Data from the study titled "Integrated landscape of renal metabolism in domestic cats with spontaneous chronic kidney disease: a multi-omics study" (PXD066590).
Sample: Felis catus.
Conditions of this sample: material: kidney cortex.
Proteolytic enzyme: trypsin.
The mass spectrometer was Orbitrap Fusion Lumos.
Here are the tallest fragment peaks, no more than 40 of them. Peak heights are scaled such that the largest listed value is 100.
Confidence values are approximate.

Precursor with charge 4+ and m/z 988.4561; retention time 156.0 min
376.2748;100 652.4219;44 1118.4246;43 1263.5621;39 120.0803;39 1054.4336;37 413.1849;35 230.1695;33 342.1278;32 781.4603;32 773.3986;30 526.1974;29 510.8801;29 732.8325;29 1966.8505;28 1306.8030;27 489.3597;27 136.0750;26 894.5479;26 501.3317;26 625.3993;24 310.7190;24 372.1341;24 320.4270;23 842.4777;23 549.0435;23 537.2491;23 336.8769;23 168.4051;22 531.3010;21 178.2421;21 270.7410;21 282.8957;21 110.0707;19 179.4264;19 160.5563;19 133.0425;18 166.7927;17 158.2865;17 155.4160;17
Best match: [TMT6plex]-EM[Oxidation]SC[Carbamidomethyl]YSDFPFPEDC[Carbamidomethyl]PNYVPNSQFLEYLK[TMT6plex]
Chance of being right: 60%
Explained peaks:
376.2748 → y1
489.3597 → y2
652.4219 → y3
781.4603 → y4
894.5479 → y5
1118.4246 → b7
1054.4336 → b7-CH4SO
342.1278 → internal PED
372.1341 → internal C[Carbamidomethyl]PN
120.0803 → imm. F
133.0425 → imm. C(cam)
136.0750 → imm. Y
230.1695 → cleaved tag